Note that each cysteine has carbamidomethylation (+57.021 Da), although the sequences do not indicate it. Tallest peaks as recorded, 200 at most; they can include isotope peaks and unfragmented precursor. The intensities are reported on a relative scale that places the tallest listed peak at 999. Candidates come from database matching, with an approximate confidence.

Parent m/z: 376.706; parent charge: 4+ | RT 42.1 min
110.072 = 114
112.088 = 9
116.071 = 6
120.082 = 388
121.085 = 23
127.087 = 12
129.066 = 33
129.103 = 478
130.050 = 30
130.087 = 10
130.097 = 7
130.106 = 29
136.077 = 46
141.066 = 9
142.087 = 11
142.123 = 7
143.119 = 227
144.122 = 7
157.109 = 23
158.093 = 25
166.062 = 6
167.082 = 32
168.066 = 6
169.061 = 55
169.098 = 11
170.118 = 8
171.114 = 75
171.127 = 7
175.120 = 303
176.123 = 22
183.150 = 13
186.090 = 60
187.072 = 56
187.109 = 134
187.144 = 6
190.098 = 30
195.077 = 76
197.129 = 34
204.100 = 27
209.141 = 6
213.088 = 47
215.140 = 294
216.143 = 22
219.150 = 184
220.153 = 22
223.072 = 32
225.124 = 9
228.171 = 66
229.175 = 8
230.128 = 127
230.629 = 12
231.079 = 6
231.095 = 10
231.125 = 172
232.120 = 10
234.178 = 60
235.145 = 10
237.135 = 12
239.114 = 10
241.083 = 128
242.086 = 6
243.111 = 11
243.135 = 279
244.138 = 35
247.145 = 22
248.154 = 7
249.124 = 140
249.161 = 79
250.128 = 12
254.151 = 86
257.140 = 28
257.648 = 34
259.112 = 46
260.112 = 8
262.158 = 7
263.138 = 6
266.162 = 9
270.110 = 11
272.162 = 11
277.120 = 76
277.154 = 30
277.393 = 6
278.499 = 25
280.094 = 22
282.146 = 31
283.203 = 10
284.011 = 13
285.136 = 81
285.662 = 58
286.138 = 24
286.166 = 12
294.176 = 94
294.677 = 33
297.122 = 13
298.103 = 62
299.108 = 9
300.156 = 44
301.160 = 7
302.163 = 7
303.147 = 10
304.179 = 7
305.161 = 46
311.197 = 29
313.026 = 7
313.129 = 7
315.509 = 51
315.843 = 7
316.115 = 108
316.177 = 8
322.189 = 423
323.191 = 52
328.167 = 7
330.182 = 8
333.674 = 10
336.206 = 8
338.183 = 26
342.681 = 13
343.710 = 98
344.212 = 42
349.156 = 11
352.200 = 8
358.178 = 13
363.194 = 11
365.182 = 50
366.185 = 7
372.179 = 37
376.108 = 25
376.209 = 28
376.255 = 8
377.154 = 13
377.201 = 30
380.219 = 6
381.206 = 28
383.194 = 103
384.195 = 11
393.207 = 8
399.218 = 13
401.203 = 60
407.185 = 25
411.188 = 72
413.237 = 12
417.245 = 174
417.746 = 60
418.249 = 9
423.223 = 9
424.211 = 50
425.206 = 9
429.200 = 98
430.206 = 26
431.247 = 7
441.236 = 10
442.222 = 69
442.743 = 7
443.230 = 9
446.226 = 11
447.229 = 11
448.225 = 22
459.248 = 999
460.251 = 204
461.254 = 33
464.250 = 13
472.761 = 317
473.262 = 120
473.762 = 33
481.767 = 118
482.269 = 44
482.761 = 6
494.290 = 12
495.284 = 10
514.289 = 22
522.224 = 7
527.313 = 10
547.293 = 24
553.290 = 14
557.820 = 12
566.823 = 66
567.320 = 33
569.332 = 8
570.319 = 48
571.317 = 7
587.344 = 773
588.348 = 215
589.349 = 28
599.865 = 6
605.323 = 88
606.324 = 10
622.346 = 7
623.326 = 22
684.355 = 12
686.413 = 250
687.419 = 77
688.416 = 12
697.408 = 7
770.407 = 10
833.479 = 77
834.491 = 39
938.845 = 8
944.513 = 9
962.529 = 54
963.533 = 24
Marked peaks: 459.248 is y3 | 587.344 is y4 | 322.189 is y2 | 120.082 is immonium F | 472.761 is y7-H2O^2 | 175.120 is y1 | 215.140 is a2 | 243.135 is b2 | 686.413 is y5 | 143.119 is internal GI-CO | 588.348 is y4 M+1 | 460.251 is y3 M+1 | 219.150 is internal FV-CO | 417.245 is y6^2 | 249.124 is internal EF-CO | 230.128 is y3^2 | 473.262 is y7-H2O^2 M+1 | 481.767 is y7^2 | 110.072 is immonium H | 316.115 is internal EEG | 343.710 is y5^2 | 429.200 is b4 | 294.176 is y4^2 | 285.136 is internal HF | 833.479 is y6 | 687.419 is y5 M+1 | 277.120 is internal EF | 171.114 is internal GI | 411.188 is b4-H2O | 442.222 is y3-NH3 | 566.823 is y9^2 | 228.171 is internal VK | 298.103 is internal EEG-H2O | 401.203 is a4 | 417.746 is y6^2 M+1 | 285.662 is y4-NH3^2 | 187.072 is internal EG | 169.061 is internal EG-H2O | 962.529 is y7 | 323.191 is y2 M+1 | 570.319 is y4-NH3 | 305.161 is y2-NH3 | 300.156 is internal EGI | 482.269 is y7^2 M+1 | 344.212 is y5^2 M+1 | 372.179 is b3 | 244.138 is b2 M+1 | 461.254 is y3 M+2 | 473.762 is y7-H2O^2 M+2 | 567.320 is y9^2 M+1 | 294.677 is y4^2 M+1 | 282.146 is internal EGI-H2O | 589.349 is y4 M+2 | 257.140 is internal HF-CO | 430.206 is b4 M+1 | 158.093 is y1-NH3 | 278.499 is y6^3 | 963.533 is y7 M+1 | 286.138 is internal HF M+1 | 121.085 is immonium F M+1 | 157.109 is y1-H2O | 216.143 is a2 M+1 | 247.145 is internal FV | 220.153 is internal FV-CO M+1 | 176.123 is y1 M+1 | 250.128 is internal EF-CO M+1 | 230.629 is y3^2 M+1 | 286.166 is y4-NH3^2 M+1 | 557.820 is y9-H2O^2 | 447.229 is internal GIEF | 441.236 is y3-H2O | 944.513 is y7-H2O | 225.124 is b2-H2O | 112.088 is immonium R-NH3 | 266.162 is internal KH | 418.249 is y6^2 M+2 | 299.108 is internal EEG-H2O M+1 | 316.177 is y10^4 | 229.175 is internal VK M+1 | 569.332 is y4-H2O | 301.160 is internal EGI M+1 | 571.317 is y4-NH3 M+1 | 304.179 is y2-H2O | 144.122 is internal GI-CO M+1
Possible identities:
1. IEEGIEFVKHFR (99%)
Modified residues: none
Elemental formula: C70H106N18O19
Theoretical neutral mass: 1502.7882 Da
Share of listed intensity explained: 72%
Bond coverage: 10 of 11
From protein: Peptidylprolyl isomerase domain and WD repeat-containing protein 1 (PPWD1, Q96BP3)
Residues the ladder does not order: I1-E2

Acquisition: Derived from Homo sapiens. Proteins were digested with trypsin. Frag. method: HCD.